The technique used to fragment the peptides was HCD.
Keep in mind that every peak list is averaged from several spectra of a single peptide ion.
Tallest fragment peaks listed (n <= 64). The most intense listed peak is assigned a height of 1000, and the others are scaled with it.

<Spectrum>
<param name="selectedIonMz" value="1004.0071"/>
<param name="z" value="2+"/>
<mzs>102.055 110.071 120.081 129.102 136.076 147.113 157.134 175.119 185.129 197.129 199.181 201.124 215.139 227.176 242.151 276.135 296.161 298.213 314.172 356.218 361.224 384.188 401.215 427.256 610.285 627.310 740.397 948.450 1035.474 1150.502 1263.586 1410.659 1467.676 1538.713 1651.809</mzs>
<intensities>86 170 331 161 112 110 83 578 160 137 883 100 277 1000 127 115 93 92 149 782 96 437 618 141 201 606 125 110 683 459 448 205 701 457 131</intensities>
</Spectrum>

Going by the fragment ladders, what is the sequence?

The precursor at m/z 1004.0071 with charge 2+ has a neutral mass of 2006.000 Da.

In the y series, reading runs from the C-terminus and begins at water plus a proton (19.018):
y1 175.119: +156.101 = R
y3 401.215: +226.096 = maybe E + P; order not shown
y5 627.310: +226.095 = maybe E + P; order not shown
y6 740.397: +113.087 = L/I
y7 948.450: +208.053 = Y(+44.99)
y8 1035.474: +87.024 = S
y9 1150.502: +115.028 = D
y10 1263.586: +113.084 = L/I
y11 1410.659: +147.073 = F
y12 1467.676: +57.017 = G
y13 1538.713: +71.037 = A
y14 1651.809: +113.096 = L/I
Delta (MH+ - last y): 355.20 = an unassigned stretch

b series (read from the N-terminus; start 1.007, a proton):
b2 227.176: +226.169 = tentatively L/I + L/I
b3 356.218: +129.042 = E

What the steps support is {226.169}ELAGFLDSY(no2)L{226.095}{226.096}R; they leave the rest open. L = Leu or Ile.

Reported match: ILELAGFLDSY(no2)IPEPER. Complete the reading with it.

IL weighs 226.168, for the gap of 226.169.
PE weighs 226.095, for the gap of 226.095.
PE weighs 226.095, for the gap of 226.096.
Whole peptide: calculated 2006.000 Da, measured 2006.000.

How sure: high
Matched peaks:
102.055 E immonium
120.081 F immonium
136.076 Y immonium
157.134 LA-CO internal
175.119 y_1
185.129 LA internal
199.181 a_2
227.176 b_2
242.151 LAG internal
276.135 AGF internal
296.161 ELA-H2O internal
314.172 ELA internal
356.218 b_3
384.188 y_3-NH3
401.215 y_3
427.256 LELA internal
610.285 y_5-NH3
627.310 y_5
740.397 y_6
948.450 y_7
1035.474 y_8
1150.502 y_9
1263.586 y_10
1410.659 y_11
1467.676 y_12
1538.713 y_13
1651.809 y_14